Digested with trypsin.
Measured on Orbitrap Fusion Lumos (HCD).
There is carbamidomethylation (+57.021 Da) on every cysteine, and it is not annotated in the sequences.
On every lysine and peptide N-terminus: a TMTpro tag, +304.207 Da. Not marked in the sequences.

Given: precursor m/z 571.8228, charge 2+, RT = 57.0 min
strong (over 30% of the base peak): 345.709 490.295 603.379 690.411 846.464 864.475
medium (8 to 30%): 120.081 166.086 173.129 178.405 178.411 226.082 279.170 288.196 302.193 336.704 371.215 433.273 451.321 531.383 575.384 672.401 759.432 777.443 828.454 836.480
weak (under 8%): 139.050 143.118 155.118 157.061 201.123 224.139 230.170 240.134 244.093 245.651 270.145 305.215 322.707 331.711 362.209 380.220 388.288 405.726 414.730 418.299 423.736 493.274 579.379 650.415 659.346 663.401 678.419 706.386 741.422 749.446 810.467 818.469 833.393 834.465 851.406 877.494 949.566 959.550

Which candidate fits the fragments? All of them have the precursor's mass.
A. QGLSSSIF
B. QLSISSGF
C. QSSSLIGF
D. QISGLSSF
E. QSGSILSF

A, which is QGLSSSIF. b and y ions matched: 8 for A, 2 for B, 2 for C, 3 for D and 3 for E.

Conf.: confident, 99%
Peak identities: b6-H2O (846.464); b3 (603.379); b2 (490.295); b6 (864.475); b4 (690.411); b1 (433.273); b5-H2O (759.432); b5 (777.443); Imm-F (120.081); y1 (166.086); a3 (575.384); internal LS-CO (173.129); a6 (836.480); b4-H2O (672.401); y2 (279.170); tag ion (305.215); internal LS (201.123); b7-H2O (959.550); a5 (749.446)